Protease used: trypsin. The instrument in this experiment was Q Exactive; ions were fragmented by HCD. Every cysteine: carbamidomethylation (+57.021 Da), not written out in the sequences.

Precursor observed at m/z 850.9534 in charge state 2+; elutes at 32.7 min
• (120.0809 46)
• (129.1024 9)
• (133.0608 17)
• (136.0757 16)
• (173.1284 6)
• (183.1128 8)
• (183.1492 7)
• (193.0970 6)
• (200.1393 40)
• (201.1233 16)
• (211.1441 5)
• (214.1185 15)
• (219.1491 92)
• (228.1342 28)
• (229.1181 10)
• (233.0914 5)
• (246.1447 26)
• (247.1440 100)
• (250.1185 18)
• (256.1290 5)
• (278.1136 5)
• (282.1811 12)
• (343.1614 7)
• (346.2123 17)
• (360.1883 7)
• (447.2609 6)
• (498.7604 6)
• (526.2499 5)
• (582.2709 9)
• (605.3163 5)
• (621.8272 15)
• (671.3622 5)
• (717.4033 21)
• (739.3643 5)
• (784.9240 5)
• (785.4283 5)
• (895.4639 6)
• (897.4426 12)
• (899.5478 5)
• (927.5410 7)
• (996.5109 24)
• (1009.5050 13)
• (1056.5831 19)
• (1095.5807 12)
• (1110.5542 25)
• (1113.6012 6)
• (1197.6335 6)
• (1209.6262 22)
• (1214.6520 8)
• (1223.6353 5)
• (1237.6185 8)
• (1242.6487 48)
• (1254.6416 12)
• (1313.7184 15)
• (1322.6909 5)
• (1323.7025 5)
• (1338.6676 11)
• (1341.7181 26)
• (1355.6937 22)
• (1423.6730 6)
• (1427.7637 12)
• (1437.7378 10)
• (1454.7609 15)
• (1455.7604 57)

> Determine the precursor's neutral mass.
1699.892 Da, obtained as 2 × (m/z − 1.00728).

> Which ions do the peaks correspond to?
133.06: y1
246.14: y2
360.19: y3
1254.64: y12
1355.69: y13
1454.76: y14
247.14: b2
346.21: b3
447.26: b4
717.40: b7
927.54: b9
1056.58: b10
1113.60: b11
1242.65: b12
621.83: b12++
1341.72: b13
671.36: b13++
1455.76: b14
784.92: b15++
228.13: y2-H2O
229.12: y2-NH3
343.16: y3-NH3
1237.62: y12-NH3
1338.67: y13-NH3
1323.70: b13-H2O
1437.74: b14-H2O
219.15: a2
899.55: a9
1214.65: a12
1313.72: a13
1427.76: a14
173.13: internal VT-CO
183.11: internal VT-H2O
183.15: internal PL-CO
201.12: internal VT
211.14: internal PL
214.12: internal VN
526.25: internal PLEGE
120.08: imm(F)
785.43: b15++ iso1

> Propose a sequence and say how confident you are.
{"FVVTGGRPLEGEVNIN": "very strong"}

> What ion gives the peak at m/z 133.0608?
m/z 133.0608 corresponds to y1, i.e. the last residue (N), charge 1+.

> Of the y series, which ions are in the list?
y1, y2, y3, y12, y13 and y14.